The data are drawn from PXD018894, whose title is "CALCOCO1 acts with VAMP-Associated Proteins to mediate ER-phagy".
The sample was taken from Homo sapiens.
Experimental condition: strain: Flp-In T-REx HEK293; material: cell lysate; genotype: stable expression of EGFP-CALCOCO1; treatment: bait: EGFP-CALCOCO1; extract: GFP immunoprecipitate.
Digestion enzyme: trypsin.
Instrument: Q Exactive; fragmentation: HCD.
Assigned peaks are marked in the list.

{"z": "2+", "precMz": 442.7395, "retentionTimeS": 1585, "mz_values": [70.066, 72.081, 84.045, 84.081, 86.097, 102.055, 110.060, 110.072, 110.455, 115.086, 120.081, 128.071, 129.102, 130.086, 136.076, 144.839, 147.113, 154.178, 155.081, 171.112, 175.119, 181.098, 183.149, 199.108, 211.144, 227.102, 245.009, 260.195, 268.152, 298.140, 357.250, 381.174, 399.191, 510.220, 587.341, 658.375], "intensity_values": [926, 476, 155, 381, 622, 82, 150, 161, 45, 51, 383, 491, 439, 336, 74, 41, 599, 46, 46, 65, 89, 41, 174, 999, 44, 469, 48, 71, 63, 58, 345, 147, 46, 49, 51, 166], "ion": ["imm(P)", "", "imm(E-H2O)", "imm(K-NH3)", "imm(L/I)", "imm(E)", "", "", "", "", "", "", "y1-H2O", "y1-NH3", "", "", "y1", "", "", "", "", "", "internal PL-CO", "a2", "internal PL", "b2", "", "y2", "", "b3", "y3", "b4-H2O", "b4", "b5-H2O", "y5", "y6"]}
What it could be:
* [Delta:H(2)C(2)]-AEATEPLK - 85%
Theoretical neutral mass: 883.4651 Da; Intensity explained: 73%; From protein: Transcription initiation factor TFIID subunit 6 (TAF6, P49848); Location: 159-166; Neutral mass: 883.464 Da; Residues the ladder does not order: A1-E2